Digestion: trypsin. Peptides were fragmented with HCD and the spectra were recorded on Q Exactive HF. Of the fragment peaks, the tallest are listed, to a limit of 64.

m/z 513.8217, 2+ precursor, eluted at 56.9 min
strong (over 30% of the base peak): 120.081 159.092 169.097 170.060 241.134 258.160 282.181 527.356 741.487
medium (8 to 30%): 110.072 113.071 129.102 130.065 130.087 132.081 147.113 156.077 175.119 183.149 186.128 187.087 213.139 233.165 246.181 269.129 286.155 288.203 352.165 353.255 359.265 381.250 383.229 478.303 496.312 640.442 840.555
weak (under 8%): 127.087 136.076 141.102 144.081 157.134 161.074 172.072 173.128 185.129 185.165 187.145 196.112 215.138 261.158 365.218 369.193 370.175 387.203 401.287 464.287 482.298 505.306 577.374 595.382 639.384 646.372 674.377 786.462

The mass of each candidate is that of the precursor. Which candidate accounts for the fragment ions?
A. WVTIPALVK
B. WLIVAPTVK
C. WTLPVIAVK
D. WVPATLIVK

Best fit: A

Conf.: 0.99
Explained peaks:
y1-H2O	129.102
y1-NH3	130.087
y1	147.113
Imm-W	159.092
y2	246.181
a2	258.160
internal IPA	282.181
b2	286.155
y3	359.265
b3-H2O	369.193
internal PALV	381.250
internal TIPA	383.229
b3	387.203
parent-NH3²⁺	505.306
y5	527.356
y6	640.442
y7	741.487
y8	840.555